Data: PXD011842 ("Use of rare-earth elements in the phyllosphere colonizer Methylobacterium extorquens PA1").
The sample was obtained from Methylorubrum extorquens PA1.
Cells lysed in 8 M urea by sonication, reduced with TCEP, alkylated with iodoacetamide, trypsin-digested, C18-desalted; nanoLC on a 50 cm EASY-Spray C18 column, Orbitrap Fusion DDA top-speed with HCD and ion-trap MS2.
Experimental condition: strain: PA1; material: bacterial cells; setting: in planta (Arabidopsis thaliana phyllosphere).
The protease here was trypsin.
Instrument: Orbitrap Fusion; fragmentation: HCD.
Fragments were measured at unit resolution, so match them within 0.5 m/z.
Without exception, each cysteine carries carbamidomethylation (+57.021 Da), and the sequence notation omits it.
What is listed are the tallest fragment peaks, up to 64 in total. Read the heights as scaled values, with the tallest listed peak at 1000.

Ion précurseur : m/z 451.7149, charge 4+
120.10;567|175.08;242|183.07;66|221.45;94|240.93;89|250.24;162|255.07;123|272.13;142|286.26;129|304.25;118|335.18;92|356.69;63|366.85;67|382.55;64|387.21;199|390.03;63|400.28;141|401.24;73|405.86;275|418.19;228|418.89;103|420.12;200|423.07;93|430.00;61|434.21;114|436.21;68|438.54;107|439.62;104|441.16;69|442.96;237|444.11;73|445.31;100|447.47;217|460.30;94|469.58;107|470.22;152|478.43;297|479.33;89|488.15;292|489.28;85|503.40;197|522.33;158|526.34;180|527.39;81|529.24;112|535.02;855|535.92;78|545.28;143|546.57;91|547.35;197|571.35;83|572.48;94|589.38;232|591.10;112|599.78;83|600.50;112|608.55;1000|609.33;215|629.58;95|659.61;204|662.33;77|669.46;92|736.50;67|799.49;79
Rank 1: DRDTTFIRHDENER (secure, 99%)
Molecular formula: C73H114N26O28 | Calculated mass: 1802.8296 Da | Precursor error: +0.5 ppm | Share of listed intensity explained: 52% | Bond coverage: 12 of 13 | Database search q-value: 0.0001 | Measured neutral mass: 1802.830 Da
Peak annotations: 608.55 -> y9(2+) | 535.02 -> y8(2+) | 120.10 -> F immonium | 478.43 -> y7(2+) | 488.15 -> b4 | 175.08 -> y1 | 418.19 -> y3 | 447.47 -> precursor-18(4+) | 387.21 -> b3 | 547.35 -> y4 | 503.40 -> b8(2+) | 470.22 -> b4-18 | 272.13 -> b2 | 255.07 -> b2-17 | 304.25 -> y2 | 529.24 -> y4-18 | 629.58 -> b10(2+) | 489.28 -> b4 iso1 | 799.49 -> y6 | 662.33 -> y5 | 736.50 -> b6